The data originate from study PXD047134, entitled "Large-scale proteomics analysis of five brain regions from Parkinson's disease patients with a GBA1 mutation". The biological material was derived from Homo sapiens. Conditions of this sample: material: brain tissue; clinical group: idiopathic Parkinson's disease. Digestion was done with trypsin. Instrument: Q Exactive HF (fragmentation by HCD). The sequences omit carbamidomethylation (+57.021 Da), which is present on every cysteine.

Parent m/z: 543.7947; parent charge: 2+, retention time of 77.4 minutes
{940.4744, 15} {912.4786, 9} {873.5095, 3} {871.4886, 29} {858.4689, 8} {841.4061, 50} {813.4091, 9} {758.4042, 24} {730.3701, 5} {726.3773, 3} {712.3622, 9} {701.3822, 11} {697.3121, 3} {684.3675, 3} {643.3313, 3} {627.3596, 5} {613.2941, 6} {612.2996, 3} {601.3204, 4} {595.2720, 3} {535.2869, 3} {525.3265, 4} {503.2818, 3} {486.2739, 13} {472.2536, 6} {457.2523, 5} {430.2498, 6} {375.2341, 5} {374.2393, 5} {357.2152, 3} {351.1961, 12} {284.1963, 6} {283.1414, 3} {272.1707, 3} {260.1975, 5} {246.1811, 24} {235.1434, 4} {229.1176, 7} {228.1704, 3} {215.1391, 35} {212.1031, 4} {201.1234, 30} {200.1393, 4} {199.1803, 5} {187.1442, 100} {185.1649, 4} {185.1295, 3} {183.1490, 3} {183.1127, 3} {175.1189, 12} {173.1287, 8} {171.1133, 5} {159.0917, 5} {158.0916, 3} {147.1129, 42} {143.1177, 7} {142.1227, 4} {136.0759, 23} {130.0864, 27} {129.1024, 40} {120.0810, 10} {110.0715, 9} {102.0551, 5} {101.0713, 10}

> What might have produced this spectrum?
1. DITRPEEVK [very strong, 99%]

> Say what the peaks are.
{"102.0551": "imm. E", "129.1024": "y(1)-H2O", "130.0864": "y(1)-NH3", "147.1129": "y(1)", "201.1234": "a(2)", "228.1704": "y(2)-H2O", "229.1176": "b(2)", "246.1811": "y(2)", "357.2152": "y(3)-H2O", "601.3204": "y(5)", "684.3675": "a(6)", "712.3622": "b(6)", "813.4091": "a(7)", "841.4061": "b(7)", "858.4689": "y(7)", "912.4786": "a(8)", "940.4744": "b(8)"}

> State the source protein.
Reticulon-1 (RTN1, Q16799), residues 198 to 206.

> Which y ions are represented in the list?
y1, y2, y5 and y7.

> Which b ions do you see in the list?
b2, b6, b7 and b8.

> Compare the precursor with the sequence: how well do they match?
Calc. m/z 543.7931, error +2.9 ppm.